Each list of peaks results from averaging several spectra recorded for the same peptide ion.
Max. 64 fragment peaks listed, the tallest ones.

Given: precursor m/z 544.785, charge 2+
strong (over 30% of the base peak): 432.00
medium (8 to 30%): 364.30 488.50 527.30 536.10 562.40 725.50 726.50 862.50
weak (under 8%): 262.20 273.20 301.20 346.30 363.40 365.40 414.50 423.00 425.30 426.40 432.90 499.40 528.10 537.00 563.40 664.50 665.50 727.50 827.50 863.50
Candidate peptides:
#1 LLHYHYSR, probability 99%
Modifications: none; Molecular formula: C51H73N15O12; Monoisotopic mass: 1087.5563 Da; Backbone bonds with an ion: 6 of 7
Assignments: y2 at 262.20 | b3-H2O at 346.30 | b3 at 364.30 | b3 iso1 at 365.40 | y3 at 425.30 | y3 iso1 at 426.40 | y6 2+ at 432.00 | y7 2+ at 488.50 | b4 at 527.30 | parent-H2O 2+ at 536.10 | y4 at 562.40 | y4 iso1 at 563.40 | b5 at 664.50 | b5 iso1 at 665.50 | y5 at 725.50 | y5 iso1 at 726.50 | b6 at 827.50 | y6 at 862.50 | y6 iso1 at 863.50

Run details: Sample from Rattus norvegicus. Fragmentation was done with CID. The fragment scans are low resolution (about ±0.5 m/z).